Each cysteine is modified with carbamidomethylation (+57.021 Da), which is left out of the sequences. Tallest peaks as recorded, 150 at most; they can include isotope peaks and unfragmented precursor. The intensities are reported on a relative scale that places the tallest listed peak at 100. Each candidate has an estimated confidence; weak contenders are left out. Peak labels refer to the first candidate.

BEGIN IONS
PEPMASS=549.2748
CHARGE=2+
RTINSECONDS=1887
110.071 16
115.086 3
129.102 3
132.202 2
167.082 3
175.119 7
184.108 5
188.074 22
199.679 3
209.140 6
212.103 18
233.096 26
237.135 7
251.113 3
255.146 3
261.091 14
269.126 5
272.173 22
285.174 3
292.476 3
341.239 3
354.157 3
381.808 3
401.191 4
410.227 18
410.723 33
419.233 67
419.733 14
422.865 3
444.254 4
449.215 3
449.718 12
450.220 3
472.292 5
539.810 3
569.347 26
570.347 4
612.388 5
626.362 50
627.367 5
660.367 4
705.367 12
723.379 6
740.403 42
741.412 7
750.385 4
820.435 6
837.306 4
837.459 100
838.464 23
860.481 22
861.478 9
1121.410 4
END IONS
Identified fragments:
| m/z | ion |
|---|---|
| 175.119 | y1 +R |
| 272.173 | y2 +P |
| 472.292 | y4 +SL |
| 569.347 | y5 +P |
| 285.174 | y5 2+ |
| 626.362 | y6 +G |
| 740.403 | y7 +N |
| 837.459 | y8 +P |
| 419.233 | y8 2+ |
| 261.091 | b2 +ME |
| 255.146 | y2-NH3 |
| 723.379 | y7-NH3 |
| 820.435 | y8-NH3 |
| 410.227 | y8-H2O 2+ |
| 410.723 | y8-NH3 2+ |
| 233.096 | a2 |
| 184.108 | internal PN-CO |
| 212.103 | internal PN |
| 269.126 | internal PNG |
| 419.733 | y8 2+ 13C |
| 570.347 | y5 13C |
| 627.367 | y6 13C |
| 741.412 | y7 13C |
| 838.464 | y8 13C |
Sequence: MEPNGPSLPR
Est. probability: 99%
Close rivals: -
Calculated mass: 1096.5335 Da | Error: +1.4 ppm | Intensity explained: 75% | Bonds covered: 7 of 9 | Protein: Oxysterol-binding protein-related protein 5 (OSBPL5, Q9H0X9) | Protein's organism: Homo sapiens | Order taken from the database: M1-E2, S7-L8

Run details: This sample is of Homo sapiens origin. Fragmentation: HCD.